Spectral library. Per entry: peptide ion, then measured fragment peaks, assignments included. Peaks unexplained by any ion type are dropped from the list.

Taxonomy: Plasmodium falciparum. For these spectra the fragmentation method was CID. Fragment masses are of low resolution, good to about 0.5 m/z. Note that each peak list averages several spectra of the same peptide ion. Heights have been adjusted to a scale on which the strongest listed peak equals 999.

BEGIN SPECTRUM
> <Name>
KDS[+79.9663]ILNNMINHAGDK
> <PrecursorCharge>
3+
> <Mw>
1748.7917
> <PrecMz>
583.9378
[997.6, 59] "b(8) isotope"
[996.5, 127] "b(8)"
[898.5, 56] "b(8)-H3PO4"
[866.4, 67] "b(7) isotope"
[865.4, 198] "b(7)"
[811.6, 273] "y(14)(2+)"
[802.6, 237] "b(14)(2+) or y(14)-H2O(2+)"
[768.3, 90] "b(7)-H3PO4 isotope"
[767.4, 145] "b(7)-H3PO4"
[762.6, 999] "y(14)-H3PO4(2+)"
[755.4, 235] "y(7) isotope"
[754.4, 931] "y(7)"
[753.7, 506] "b(14)-H3PO4(2+) or y(13)(2+)"
[744.7, 101] "b(13)(2+) or y(13)-H2O(2+)"
[705.1, 487] "y(13)-H3PO4(2+)"
[670.3, 178] "y(12)(2+)"
[642.4, 221] "y(6) isotope"
[641.4, 604] "y(6)"
[624.2, 124] "y(6)-NH3"
[614.1, 381] "y(11)(2+)"
[527.1, 157] "y(5)"
[524.3, 113] "b(4)"
[506.4, 56] "b(9)-H3PO4(2+)"
[499.0, 82] "b(8)(2+)"
[433.3, 72] "b(7)(2+)"
[426.4, 59] "b(4)-H3PO4"
[390.2, 116] "y(4)"
[384.2, 66] "b(7)-H3PO4(2+)"
[377.7, 66] "y(7)(2+)"
[244.2, 129] "b(2)"
END SPECTRUM
ID confidence: near certain